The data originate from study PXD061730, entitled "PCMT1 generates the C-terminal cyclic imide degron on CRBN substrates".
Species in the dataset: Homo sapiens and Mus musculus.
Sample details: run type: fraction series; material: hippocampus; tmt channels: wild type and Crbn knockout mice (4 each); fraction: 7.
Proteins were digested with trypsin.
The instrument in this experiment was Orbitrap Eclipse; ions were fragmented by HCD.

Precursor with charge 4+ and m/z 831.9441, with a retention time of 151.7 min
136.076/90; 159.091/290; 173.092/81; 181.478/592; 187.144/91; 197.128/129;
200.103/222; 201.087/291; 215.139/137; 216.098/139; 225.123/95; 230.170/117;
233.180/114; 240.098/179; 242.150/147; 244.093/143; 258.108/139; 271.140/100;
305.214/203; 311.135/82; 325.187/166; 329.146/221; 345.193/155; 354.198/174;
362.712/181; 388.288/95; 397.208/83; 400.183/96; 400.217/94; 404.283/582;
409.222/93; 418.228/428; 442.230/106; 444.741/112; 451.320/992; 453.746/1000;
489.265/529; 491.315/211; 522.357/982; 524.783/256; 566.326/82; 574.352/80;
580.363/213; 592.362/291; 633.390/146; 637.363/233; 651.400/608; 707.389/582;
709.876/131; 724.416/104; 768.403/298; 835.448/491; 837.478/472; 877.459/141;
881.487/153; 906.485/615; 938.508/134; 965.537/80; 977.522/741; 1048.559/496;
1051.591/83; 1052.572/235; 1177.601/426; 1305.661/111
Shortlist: {"[+304.2071]-VSTDQAAAEQLTLAQAELQSQWEAK[+304.2071]": 0.99}
PTMs: a TMTpro tag on the N-terminus and a TMTpro tag on K25
Theoretical neutral mass: 3323.7494 Da
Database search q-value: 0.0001
From protein: FK506-binding protein 15 (Fkbp15, Q6P9Q6)
Location: 782-806
Protein's organism: Mus musculus
Residues the ladder does not order: L11-Q19
Explained peaks:
mz,ion
451.320,y1+
522.357,y2+
651.400,y3+
837.478,y4+
965.537,y5+
1052.572,y6+
404.283,b1+
491.315,b2+
592.362,b3+
707.389,b4+
835.448,b5+
906.485,b6+
977.522,b7+
1048.559,b8+
1177.601,b9+
1305.661,b10+
633.390,y3-H2O+
574.352,b3-H2O+
173.092,internal AE-CO
187.144,internal LT-CO
197.128,internal LT-H2O
200.103,internal QA
201.087,internal AE
215.139,internal LT
216.098,internal QS
240.098,internal EQ-H2O
242.150,internal QL
244.093,internal DQ
258.108,internal EQ
271.140,internal QAA
311.135,internal AEQ-H2O
329.146,internal AEQ
400.183,internal AAEQ
442.230,internal AEQL
159.091,imm(W)
305.214,cleaved tag